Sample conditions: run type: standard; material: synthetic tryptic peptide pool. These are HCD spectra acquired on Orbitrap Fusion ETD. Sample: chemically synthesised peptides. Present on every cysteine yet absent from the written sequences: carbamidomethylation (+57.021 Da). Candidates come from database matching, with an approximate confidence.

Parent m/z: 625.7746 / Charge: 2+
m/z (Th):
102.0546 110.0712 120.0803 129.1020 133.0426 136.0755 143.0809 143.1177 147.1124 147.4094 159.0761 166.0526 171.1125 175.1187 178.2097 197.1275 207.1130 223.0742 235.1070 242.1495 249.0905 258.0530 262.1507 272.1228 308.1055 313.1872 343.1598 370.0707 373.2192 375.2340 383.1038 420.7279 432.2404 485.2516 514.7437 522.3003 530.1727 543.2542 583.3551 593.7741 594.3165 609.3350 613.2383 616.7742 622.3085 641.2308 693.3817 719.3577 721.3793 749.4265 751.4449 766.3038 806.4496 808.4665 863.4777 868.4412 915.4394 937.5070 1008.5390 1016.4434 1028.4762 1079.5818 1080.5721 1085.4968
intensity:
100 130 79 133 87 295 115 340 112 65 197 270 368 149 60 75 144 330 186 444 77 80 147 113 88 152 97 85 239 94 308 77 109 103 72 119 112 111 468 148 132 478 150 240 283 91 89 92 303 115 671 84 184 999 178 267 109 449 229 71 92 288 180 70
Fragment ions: {"166.05": "y1", "223.07": "y2", "383.10": "y3", "530.17": "y4", "766.30": "y6", "1016.44": "y8", "235.11": "b2", "485.25": "b4", "622.31": "b5", "721.38": "b6", "868.44": "b7", "1028.48": "b8", "514.74": "b8²⁺", "1085.50": "b9", "543.25": "b9²⁺", "102.05": "y1-CH4SO", "159.08": "y2-CH4SO", "207.11": "a2", "594.32": "a5", "693.38": "a6", "593.77": "prec-CH4SO²⁺", "616.77": "prec-H2O²⁺", "110.07": "H immonium", "120.08": "F immonium", "133.04": "C(cam) immonium", "136.08": "Y immonium"}
Best match: YALHHVFCGM(+15.99)
Estimated probability: 99%
Modifications: oxidation on M10 | Molecular formula: C56H79N15O14S2 | Monoisotopic mass: 1249.5372 Da | Mass error: -2.1 ppm | Bond coverage: 7 of 9 | Precursor neutral mass: 1249.535 Da | Peptide ends: one end was not made by the enzyme | Order taken from the database: Y1-A2, L3-H4